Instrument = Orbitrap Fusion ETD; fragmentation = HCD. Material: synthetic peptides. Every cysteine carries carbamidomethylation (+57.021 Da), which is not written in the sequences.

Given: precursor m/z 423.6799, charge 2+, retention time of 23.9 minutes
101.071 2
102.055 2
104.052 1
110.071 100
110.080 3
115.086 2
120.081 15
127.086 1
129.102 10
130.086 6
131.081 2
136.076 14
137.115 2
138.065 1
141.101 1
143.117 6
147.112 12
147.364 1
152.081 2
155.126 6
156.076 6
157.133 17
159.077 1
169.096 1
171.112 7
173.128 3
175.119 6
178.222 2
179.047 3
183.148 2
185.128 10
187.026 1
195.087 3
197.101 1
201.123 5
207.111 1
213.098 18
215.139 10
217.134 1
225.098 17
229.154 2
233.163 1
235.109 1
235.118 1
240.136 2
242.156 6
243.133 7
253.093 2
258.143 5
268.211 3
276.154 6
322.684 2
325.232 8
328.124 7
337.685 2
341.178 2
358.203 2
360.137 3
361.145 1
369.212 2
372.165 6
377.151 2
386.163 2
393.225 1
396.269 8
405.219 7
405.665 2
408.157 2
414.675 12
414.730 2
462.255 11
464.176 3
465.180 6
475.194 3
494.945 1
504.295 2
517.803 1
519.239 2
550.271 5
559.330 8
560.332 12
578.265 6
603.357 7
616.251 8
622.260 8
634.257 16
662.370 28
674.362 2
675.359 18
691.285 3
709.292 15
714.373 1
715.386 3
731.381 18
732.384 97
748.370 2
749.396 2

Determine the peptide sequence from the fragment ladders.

The 2+ precursor ion, m/z 423.6799, has neutral mass 845.345 Da.

From a start of water plus a proton (19.018), the y ions read from the C-terminal end:
y2 213.098: +194.080 = possibly G + H
y3 328.124: +115.026 = D
y4 475.194: +147.070 = F
y5 622.260: +147.066 = F
y6 709.292: +87.032 = S
Step from the last y ion to MH+: 137.06 = H

b ladder from the N-terminus, baseline proton = 1.007:
b2 225.098: +224.091 = possibly H + S
b3 372.165: +147.067 = F
b5 634.257: +262.092 = possibly D + F, or M + M
The whole peptide (MH+ - H2O) lies 194.08 above the last b ion, matching possibly G + H

That gives HSFFD[gap 194.080]; these steps do not settle the rest.

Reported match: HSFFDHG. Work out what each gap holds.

HG weighs 194.080, for the gap of 194.080.
The peptide's calculated mass is 845.346 Da.

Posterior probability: 99%
Labelled peaks: 110.071 is imm H | 120.081 is imm F | 195.087 is y2-H2O | 197.101 is a2 | 213.098 is y2 | 225.098 is b2 | 328.124 is y3 | 372.165 is b3 | 386.163 is b6 2+ | 414.675 is p-H2O 2+ | 475.194 is y4 | 616.251 is b5-H2O | 622.260 is y5 | 634.257 is b5 | 691.285 is y6-H2O | 709.292 is y6